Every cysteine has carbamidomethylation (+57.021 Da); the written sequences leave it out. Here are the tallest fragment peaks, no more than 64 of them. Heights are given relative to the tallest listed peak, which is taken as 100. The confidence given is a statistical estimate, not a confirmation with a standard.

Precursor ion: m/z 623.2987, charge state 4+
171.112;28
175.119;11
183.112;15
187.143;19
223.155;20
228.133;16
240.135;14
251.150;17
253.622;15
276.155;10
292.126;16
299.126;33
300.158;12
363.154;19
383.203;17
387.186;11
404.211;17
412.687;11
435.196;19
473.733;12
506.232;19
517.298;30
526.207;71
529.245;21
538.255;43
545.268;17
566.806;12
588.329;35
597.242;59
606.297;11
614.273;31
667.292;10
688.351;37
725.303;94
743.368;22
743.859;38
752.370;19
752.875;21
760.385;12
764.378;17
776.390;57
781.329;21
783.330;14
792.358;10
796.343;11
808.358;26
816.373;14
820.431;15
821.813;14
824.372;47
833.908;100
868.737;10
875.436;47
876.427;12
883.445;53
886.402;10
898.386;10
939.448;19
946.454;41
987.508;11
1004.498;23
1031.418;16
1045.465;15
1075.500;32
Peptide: HIDCAQVYQNEKEVGMALQEK
Certainty: very strong, 99%
Modified residues: only the fixed ones
Theoretical neutral mass: 2489.1679 Da
Matched intensity: 59%
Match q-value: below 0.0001
Measured neutral mass: 2489.166 Da
Residues the ladder does not order: H1-I2, D3-C4, N10-E11, E20-K21
Ions assigned: 276.16 y2 +EK, 404.21 y3 +Q, 517.30 y4 +L, 588.33 y5 +A, 776.39 y7 +GM, 1004.50 y9 +EV, 566.81 y10²⁺ +K, 688.35 y12²⁺ +NE, 752.37 y13²⁺ +Q, 833.91 y14²⁺ +Y, 883.45 y15²⁺ +V, 251.15 b2 +HI, 526.21 b4 +DC, 597.24 b5 +A, 299.13 b5²⁺, 725.30 b6 +Q, 363.15 b6²⁺, 824.37 b7 +V, 412.69 b7²⁺, 808.36 b13²⁺, 886.40 b15²⁺ +VG, 387.19 y3-NH3, 743.37 y13-H2O²⁺, 743.86 y13-NH3²⁺, 223.16 a2, 228.13 int(QV), 292.13 int(YQ), 752.88 y13²⁺ M+1

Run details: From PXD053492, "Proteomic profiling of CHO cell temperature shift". Species: Cricetulus griseus. Sample details: strain: CHO-K1 (monoclonal antibody producing); material: cells; medium: SFM-II; treatment: 37 °C (no shift). The digest was prepared with trypsin. Acquisition: HCD on Orbitrap Eclipse.